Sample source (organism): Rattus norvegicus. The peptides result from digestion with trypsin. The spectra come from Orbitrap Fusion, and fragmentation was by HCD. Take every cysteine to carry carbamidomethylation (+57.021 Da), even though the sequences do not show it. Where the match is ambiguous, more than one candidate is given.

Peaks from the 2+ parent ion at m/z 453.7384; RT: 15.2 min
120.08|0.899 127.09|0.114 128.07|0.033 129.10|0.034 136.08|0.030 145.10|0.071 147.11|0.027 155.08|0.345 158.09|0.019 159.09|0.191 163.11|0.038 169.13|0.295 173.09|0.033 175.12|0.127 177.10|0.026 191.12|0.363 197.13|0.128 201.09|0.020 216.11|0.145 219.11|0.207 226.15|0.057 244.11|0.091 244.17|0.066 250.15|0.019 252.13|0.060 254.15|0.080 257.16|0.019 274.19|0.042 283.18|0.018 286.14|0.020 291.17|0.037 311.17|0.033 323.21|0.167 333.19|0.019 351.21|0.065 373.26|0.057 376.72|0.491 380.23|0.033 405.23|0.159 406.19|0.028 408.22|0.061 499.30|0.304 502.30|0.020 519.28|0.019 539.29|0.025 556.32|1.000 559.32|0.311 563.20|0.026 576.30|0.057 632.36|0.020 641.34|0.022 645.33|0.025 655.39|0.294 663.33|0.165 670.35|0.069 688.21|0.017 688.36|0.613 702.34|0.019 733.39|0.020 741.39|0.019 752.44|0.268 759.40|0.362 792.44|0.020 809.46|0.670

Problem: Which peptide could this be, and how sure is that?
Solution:
1) FAEGEVVR - 99%

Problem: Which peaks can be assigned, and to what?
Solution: 120.08: F immonium, 688.36: y(6), 191.12: a(2), 759.40: y(7), 559.32: y(5), 219.11: b(2), 175.12: y(1), 670.35: y(6)-H2O, 373.26: y(3), 274.19: y(2), 502.30: y(4), 286.14: internal GEV, 257.16: y(2)-NH3, 741.39: y(7)-H2O, 158.09: y(1)-NH3

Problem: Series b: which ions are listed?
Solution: b2.

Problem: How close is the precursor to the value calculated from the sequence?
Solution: The calculated value is m/z 453.7376, and the resulting error is +1.7 ppm.

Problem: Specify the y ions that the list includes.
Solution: y1, y2, y3, y4, y5, y6 and y7.